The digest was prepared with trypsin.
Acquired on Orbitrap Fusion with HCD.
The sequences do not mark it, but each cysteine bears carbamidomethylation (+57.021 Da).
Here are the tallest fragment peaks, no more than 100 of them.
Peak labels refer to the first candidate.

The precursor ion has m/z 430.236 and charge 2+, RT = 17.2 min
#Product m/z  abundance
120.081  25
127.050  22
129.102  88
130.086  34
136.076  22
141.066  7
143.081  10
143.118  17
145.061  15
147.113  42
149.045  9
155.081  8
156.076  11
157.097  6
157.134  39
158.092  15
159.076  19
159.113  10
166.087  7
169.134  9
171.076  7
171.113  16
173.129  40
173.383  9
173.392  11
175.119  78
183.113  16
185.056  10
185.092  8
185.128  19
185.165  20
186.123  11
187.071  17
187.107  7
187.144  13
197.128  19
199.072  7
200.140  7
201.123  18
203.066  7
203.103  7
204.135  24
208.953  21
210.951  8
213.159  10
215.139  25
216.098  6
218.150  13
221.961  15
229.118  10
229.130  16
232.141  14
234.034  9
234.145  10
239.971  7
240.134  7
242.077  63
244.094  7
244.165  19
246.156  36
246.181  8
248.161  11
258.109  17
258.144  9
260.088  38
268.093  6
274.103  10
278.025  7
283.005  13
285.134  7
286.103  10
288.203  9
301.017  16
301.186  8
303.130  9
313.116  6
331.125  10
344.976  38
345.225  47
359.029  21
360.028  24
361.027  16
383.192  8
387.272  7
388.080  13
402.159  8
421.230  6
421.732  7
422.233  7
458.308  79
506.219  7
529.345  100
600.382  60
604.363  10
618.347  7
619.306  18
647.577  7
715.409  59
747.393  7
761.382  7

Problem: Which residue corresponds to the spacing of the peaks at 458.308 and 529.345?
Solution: It works out to 71.037, which fits alanine (A) (residue mass 71.037).

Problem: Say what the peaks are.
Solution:
b(2)-H2O: 127.050
b(2): 145.061
y(1)-NH3: 158.092
y(1): 175.119
y(2)-NH3: 229.130
b(3)-H2O: 242.077
y(2): 246.156
int(DAA): 258.109
b(3): 260.088
int(SDA): 274.103
a(4): 303.130
b(4)-H2O: 313.116
b(4): 331.125
y(3): 345.225
b(5): 402.159
prec-H2O++: 421.230
prec-H2O++ iso1: 421.732
prec-H2O++ iso2: 422.233
y(4): 458.308
y(5): 529.345
y(6): 600.382
y(7): 715.409

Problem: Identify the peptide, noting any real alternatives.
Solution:
- GSDAALVAR (almost certain)

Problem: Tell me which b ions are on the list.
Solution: b2, b3, b4 and b5.

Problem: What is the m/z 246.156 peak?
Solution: The ion y(2) accounts for m/z 246.156: the last 2 residues (AR), charge 1+.

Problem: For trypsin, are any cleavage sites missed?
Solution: Zero missed sites.